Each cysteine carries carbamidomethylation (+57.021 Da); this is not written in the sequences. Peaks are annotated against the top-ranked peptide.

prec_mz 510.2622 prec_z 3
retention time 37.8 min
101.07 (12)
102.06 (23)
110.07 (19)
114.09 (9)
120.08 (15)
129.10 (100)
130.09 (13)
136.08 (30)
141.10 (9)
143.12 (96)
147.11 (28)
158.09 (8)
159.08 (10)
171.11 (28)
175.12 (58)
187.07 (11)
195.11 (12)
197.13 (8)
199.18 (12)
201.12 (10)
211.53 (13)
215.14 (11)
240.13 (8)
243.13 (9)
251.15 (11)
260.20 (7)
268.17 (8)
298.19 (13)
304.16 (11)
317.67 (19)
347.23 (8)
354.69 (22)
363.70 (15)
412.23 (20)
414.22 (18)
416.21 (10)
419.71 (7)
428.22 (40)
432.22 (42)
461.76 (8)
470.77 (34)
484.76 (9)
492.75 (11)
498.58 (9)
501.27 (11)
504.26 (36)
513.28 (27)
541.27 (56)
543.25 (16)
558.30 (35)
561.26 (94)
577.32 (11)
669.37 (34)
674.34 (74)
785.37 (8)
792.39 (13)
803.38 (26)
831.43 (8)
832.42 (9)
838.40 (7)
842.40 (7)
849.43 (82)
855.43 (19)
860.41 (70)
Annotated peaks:
101.07: imm. Q
102.06: imm. E
114.09: a1
158.09: y1-NH3
159.08: int GE-CO
175.12: y1
187.07: int GE
215.14: int EI-CO
243.13: int EI
298.19: b2
304.16: y2
354.69: b6-H2O 2+
363.70: b6 2+
412.23: b3
419.71: b7-NH3 2+
428.22: b7 2+
432.22: y3
484.76: b8 2+
504.26: parent-H2O 3+
513.28: a4
541.27: b4
543.25: y4-H2O
561.26: y4
669.37: b5
674.34: y5
785.37: y6-H2O
803.38: y6
838.40: b7-NH3
842.40: y7-H2O
855.43: b7
860.41: y7
Assignment: [Formyl]-IRNEKGEIEQER
Probability correct: 90%
Alternatives: nothing close
Mods: formylation on the N-terminus
Calculated mass: 1527.7641 Da
Mass error: +0.4 ppm
Share of listed intensity explained: 53%
Bond coverage: 10 of 11
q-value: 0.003
Order taken from the database: I1-R2

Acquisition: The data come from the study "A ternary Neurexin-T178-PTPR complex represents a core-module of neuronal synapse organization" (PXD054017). The study's record names Mus musculus and Rattus norvegicus. Multi-epitope affinity purifications with many antibodies against synaptic proteins, using solubilized mouse brain membranes, were analysed by label-free MS to map trans-synaptic protein networks; IgG and target-knockout APs serve as negative controls. Knockdown of the tetraspanin T178B in cultured neurons tested its role in the Neurexin-T178-PTPR core module. The sample: material: brain membrane fraction; treatment: none (input membranes); method: Q Exactive HF-X, HCD top25. The sample was digested using trypsin. The method of fragmentation was HCD.